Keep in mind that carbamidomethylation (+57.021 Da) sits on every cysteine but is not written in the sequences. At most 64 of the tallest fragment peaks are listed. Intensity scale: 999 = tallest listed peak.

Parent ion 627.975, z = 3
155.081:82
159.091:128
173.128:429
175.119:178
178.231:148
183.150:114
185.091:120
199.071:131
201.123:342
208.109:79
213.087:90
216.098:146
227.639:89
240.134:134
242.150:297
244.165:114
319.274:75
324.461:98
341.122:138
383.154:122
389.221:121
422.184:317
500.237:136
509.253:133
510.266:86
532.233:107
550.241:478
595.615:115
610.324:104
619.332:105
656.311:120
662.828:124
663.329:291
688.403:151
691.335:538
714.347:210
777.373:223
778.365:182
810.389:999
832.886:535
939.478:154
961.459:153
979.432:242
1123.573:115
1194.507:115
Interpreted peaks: [(173.128, "a2"), (175.119, "y1"), (201.123, "b2"), (389.221, "internal LQF"), (422.184, "y3"), (532.233, "y4-18"), (550.241, "y4"), (663.329, "y5"), (688.403, "b6"), (777.373, "y6"), (832.886, "y14-17^2"), (979.432, "y8"), (1194.507, "y10")]
Hits:
1. TVLQFVSQSDNIQSCR [0.99]
Mods: only the fixed ones | Monoisotopic mass: 1880.9051 Da | Intensity explained: 40% | Order not shown by the fragments: T1-V2, L3-V6, S7-Q8, S9-D10, S14-C15

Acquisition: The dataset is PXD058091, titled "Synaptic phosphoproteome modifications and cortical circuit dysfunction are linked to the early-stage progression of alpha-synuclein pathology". Species: Mus musculus. The sample: strain: C57; material: sensorimotor cortex homogenate; treatment: alpha-synuclein preformed fibrils; time: 3 months post-injection; extract: phosphopeptide enrichment (PolyMAC). The protease here was trypsin. Mass spectrometer Orbitrap Fusion Lumos, fragmentation HCD.